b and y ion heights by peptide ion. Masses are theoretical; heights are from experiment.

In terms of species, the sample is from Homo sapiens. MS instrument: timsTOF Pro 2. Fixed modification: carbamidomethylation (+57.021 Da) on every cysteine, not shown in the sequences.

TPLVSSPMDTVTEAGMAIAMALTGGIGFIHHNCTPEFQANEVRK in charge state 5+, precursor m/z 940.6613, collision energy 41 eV
1) 312.192 = 49 = b3
2) 402.282 = 9 = y3
3) 411.260 = 11 = b4
4) 496.270 = 28 = y8(2+)
5) 498.292 = 21 = b5
6) 531.325 = 10 = y4
7) 585.324 = 72 = b6
8) 609.317 = 100 = y10(2+)
9) 645.368 = 37 = y5
10) 716.405 = 27 = y6
11) 813.417 = 10 = b8
12) 865.407 = 13 = y14(2+)
13) 928.444 = 47 = b9
14) 990.479 = 82 = y16(2+)
15) 1029.492 = 60 = b10
16) 1064.013 = 63 = y17(2+)
17) 1092.524 = 67 = y18(2+)
18) 1120.575 = 27 = y9
19) 1128.561 = 42 = b11
20) 1149.066 = 56 = y19(2+)
21) 1177.577 = 9 = y20(2+)
22) 1206.087 = 21 = y21(2+)
23) 1217.627 = 80 = y10
24) 1229.608 = 22 = b12
25) 1256.611 = 67 = y22(2+)
26) 1313.153 = 52 = y23(2+)
27) 1318.675 = 22 = y11
28) 1348.672 = 45 = y24(2+)
29) 1358.651 = 10 = b13
30) 1414.192 = 12 = y25(2+)
31) 1449.711 = 10 = y26(2+)
32) 1486.709 = 57 = b15
33) 1506.253 = 37 = y27(2+)
34) 1617.750 = 24 = b16

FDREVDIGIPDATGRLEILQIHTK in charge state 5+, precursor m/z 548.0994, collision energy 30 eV
1) 381.674 = 46 = b6(2+)
2) 385.219 = 7 = y3
3) 438.217 = 14 = b7(2+)
4) 523.269 = 16 = b9(2+)
5) 548.246 = 21 = b4
6) 626.362 = 8 = y5
7) 647.315 = 24 = b5
8) 654.393 = 9 = y11(2+)
9) 704.917 = 36 = y12(2+)
10) 739.446 = 6 = y6
11) 740.436 = 28 = y13(2+)
12) 762.342 = 100 = b6
13) 797.949 = 7 = y14(2+)
14) 846.476 = 7 = y15(2+)
15) 932.447 = 12 = b8
16) 1056.060 = 17 = b19(2+)

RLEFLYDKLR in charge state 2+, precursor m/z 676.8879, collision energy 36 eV
1) 399.235 = 14 = b3
2) 416.298 = 64 = y3
3) 659.388 = 100 = b5
4) 694.388 = 27 = y5
5) 807.472 = 30 = y6
6) 822.451 = 28 = b6
7) 937.478 = 57 = b7
8) 1065.573 = 64 = b8
9) 1178.657 = 14 = b9
10) 1196.667 = 14 = y9

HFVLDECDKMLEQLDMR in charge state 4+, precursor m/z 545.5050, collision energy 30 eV
1) 285.135 = 16 = b2
2) 306.159 = 50 = y2
3) 384.203 = 61 = b3
4) 421.186 = 43 = y3
5) 497.287 = 28 = b4
6) 534.270 = 9 = y4
7) 612.314 = 100 = b5
8) 662.329 = 8 = y5
9) 719.828 = 37 = y11(2+)
10) 741.357 = 9 = b6
11) 904.456 = 30 = y7
12) 1016.414 = 38 = b8
13) 1144.509 = 49 = b9

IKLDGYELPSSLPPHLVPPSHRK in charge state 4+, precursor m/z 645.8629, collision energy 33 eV
1) 264.163 = 19 = b5(2+)
2) 303.214 = 36 = y2
3) 312.682 = 86 = y5(2+)
4) 361.209 = 100 = y6(2+)
5) 410.216 = 12 = b7(2+)
6) 527.305 = 35 = y4
7) 535.815 = 53 = y9(2+)
8) 584.341 = 27 = y10(2+)
9) 602.316 = 66 = b11(2+)
10) 624.358 = 86 = y5
11) 632.867 = 85 = y11(2+)
12) 689.409 = 41 = y12(2+)
13) 690.382 = 19 = b6
14) 721.410 = 77 = y6
15) 732.925 = 40 = y13(2+)
16) 776.441 = 22 = y14(2+)
17) 819.425 = 69 = b7
18) 820.479 = 52 = y7
19) 824.968 = 65 = y15(2+)
20) 932.509 = 9 = b8
21) 933.563 = 10 = y8
22) 1070.622 = 11 = y9
23) 1116.594 = 53 = b10
24) 1167.675 = 10 = y10
25) 1264.727 = 50 = y11

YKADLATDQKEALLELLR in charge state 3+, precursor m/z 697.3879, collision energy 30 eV
1) 542.840 = 48 = y9(2+)
2) 606.869 = 56 = y10(2+)
3) 632.314 = 100 = b11(2+)
4) 664.383 = 48 = y11(2+)
5) 756.498 = 36 = y6
6) 806.967 = 62 = y14(2+)
7) 827.535 = 36 = y7
8) 864.481 = 11 = y15(2+)
9) 899.999 = 61 = y16(2+)
10) 956.578 = 47 = y8
11) 1212.731 = 32 = y10

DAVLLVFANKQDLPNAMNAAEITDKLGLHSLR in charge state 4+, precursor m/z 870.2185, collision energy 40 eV
1) 187.071 = 26 = b2
2) 286.140 = 88 = b3
3) 288.203 = 21 = y2
4) 375.235 = 32 = y3
5) 399.224 = 100 = b4
6) 462.293 = 23 = y8(2+)
7) 512.294 = 38 = y4
8) 512.308 = 57 = b5
9) 519.806 = 30 = y9(2+)
10) 570.330 = 33 = y10(2+)
11) 600.343 = 21 = b11(2+)
12) 611.376 = 41 = b6
13) 625.378 = 23 = y5
14) 626.872 = 24 = y11(2+)
15) 657.856 = 22 = b12(2+)
16) 682.399 = 32 = y6
17) 691.394 = 28 = y12(2+)
18) 714.398 = 15 = b13(2+)
19) 726.912 = 27 = y13(2+)
20) 758.445 = 36 = b7
21) 762.431 = 38 = y14(2+)
22) 762.925 = 12 = b14(2+)
23) 795.484 = 12 = y7
24) 819.452 = 20 = y15(2+)
25) 819.946 = 30 = b15(2+)
26) 829.482 = 32 = b8
27) 855.465 = 18 = b16(2+)
28) 884.972 = 28 = y16(2+)
29) 920.491 = 28 = y17(2+)
30) 920.985 = 17 = b17(2+)
31) 923.578 = 11 = y8
32) 977.512 = 22 = y18(2+)
33) 978.006 = 38 = b18(2+)
34) 1013.525 = 10 = b19(2+)
35) 1026.039 = 51 = y19(2+)
36) 1038.605 = 6 = y9
37) 1082.581 = 23 = y20(2+)
38) 1139.653 = 21 = y10
39) 1140.094 = 5 = y21(2+)
40) 1199.678 = 27 = b11
41) 1204.124 = 12 = y22(2+)
42) 1252.737 = 13 = y11
43) 1268.171 = 39 = y23(2+)
44) 1314.705 = 40 = b12
45) 1325.193 = 11 = y24(2+)
46) 1360.711 = 34 = y25(2+)
47) 1381.780 = 7 = y12
48) 1427.244 = 11 = b27(2+)
49) 1427.789 = 28 = b13
50) 1434.245 = 14 = y26(2+)
51) 1523.854 = 10 = y14
52) 1637.897 = 6 = y15
53) 1638.885 = 17 = b15

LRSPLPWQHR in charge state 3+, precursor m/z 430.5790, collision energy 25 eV
1) 270.192 = 31 = b2
2) 312.178 = 98 = y2
3) 357.224 = 60 = b3
4) 362.188 = 47 = y5(2+)
5) 440.236 = 70 = y3
6) 567.361 = 11 = b5
7) 626.316 = 11 = y4
8) 723.369 = 100 = y5